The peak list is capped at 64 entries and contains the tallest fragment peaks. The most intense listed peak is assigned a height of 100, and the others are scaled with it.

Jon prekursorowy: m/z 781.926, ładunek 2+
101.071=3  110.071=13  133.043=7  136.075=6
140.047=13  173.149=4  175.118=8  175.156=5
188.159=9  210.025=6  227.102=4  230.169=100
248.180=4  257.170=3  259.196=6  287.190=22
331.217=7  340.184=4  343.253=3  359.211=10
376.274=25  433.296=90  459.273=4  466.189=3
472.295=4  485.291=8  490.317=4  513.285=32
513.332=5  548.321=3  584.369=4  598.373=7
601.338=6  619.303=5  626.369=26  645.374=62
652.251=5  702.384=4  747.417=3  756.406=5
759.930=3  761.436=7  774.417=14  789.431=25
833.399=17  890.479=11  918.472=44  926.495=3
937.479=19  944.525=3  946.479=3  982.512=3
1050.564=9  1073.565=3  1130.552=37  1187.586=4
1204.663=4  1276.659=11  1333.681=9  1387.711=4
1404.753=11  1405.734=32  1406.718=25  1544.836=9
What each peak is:
Y immonium 136.075
internal-PE 227.102
intact tag 230.169
a1 259.196
b1 287.190
internal-PEL 340.184
y1 376.274
y2 433.296
a3 485.291
b3 513.285
y3 548.321
a4 598.373
b4 626.369
y4 645.374
y5-18 756.406
a5 761.436
y5 774.417
b5 789.431
a6 890.479
b6 918.472
y6 937.479
y7 1050.564
b8 1130.552
y9 1276.659
Possible sequences:
1) [TMT6plex]-GPELYEPDGK[TMT6plex] [almost certain]
Elemental formula: C65[13C]8H113N13[15N]2O22; Theoretical neutral mass: 1561.8394 Da; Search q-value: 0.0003; Source protein: Amine oxidase (NEMVEDRAFT_v1g230529, A7SMM6); Taxon: Nematostella vectensis; Order not shown by the fragments: P2-E3

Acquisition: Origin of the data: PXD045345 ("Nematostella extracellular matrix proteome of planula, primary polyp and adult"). Source organism: Nematostella vectensis. Sample details: material: decellularized mesoglea (extracellular matrix). The protease here was trypsin. The instrument in this experiment was Q Exactive.